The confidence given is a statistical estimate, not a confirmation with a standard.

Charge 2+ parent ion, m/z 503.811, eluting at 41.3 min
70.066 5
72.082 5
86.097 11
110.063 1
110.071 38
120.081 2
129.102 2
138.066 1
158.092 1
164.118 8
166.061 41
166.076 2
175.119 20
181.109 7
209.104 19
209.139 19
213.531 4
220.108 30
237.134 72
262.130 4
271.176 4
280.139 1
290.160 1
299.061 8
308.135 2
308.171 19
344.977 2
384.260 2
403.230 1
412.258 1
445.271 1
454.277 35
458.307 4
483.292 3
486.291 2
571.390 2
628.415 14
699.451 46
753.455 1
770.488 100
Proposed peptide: VHAAGLGLIR
Chance of being right: 99%
Elemental formula: C45H79N15O11; Intensity explained: 78%; Protein: Uncharacterized protein (DPMN_118122, A0A9D4JN80); Taxon: Dreissena polymorpha; Order taken from the database: G7-I9
Fragment ions:
72.08: immonium V
86.10: immonium L/I
110.07: immonium H
158.09: y1-NH3
175.12: y1
181.11: internal HA-CO
209.10: internal HA
209.14: a2
237.13: b2
271.18: y2-NH3
280.14: internal HAA
290.16: b3-H2O
308.17: b3
384.26: y3-NH3
454.28: y9^2+
458.31: y4
571.39: y5
628.42: y6
699.45: y7
753.46: y8-NH3
770.49: y8

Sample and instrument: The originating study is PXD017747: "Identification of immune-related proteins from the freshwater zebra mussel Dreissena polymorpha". Organism(s): Dreissena polymorpha. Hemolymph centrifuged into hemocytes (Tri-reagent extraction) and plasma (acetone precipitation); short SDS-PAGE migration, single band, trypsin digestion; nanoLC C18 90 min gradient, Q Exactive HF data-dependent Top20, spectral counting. The protein sample was treated with trypsin for digestion. Measurements were performed with Q Exactive HF as the instrument.